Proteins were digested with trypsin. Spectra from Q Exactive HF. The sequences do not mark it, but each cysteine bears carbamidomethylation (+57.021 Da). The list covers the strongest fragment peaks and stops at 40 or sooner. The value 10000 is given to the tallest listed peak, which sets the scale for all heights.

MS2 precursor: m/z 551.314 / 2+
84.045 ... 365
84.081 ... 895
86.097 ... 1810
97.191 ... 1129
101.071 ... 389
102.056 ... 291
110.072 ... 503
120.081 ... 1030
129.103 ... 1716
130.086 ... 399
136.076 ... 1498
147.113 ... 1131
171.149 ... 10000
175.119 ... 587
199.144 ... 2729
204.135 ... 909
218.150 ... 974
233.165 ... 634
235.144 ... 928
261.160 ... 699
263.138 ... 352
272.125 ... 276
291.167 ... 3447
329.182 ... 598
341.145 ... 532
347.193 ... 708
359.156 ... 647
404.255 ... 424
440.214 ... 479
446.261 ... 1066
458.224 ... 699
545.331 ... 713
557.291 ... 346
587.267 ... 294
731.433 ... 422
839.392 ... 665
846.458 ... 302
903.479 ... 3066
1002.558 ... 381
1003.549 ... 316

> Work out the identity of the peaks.
147.113 y1 +K
218.150 y2 +A
347.193 y3 +E
446.261 y4 +V
545.331 y5 +V
731.433 y7 +SV
846.458 y8 +D
903.479 y9 +G
199.144 b2 +VV
458.224 b5 +GDS
557.291 b6 +V
129.103 y1-H2O
130.086 y1-NH3
329.182 y3-H2O
440.214 b5-H2O
171.149 a2
272.125 VGD internal
359.156 VGDS internal
84.045 immonium E-H2O
84.081 immonium K-NH3
102.056 immonium E

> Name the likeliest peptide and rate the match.
VVGDSVVVEAK
Confidence in the match: 0.99

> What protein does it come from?
Heat shock protein 20.5 (Q0ZLZ4, Locusta migratoria), residues 90 to 100.

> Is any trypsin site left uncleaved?
Missed sites: 0.

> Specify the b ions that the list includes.
b2, b5 and b6.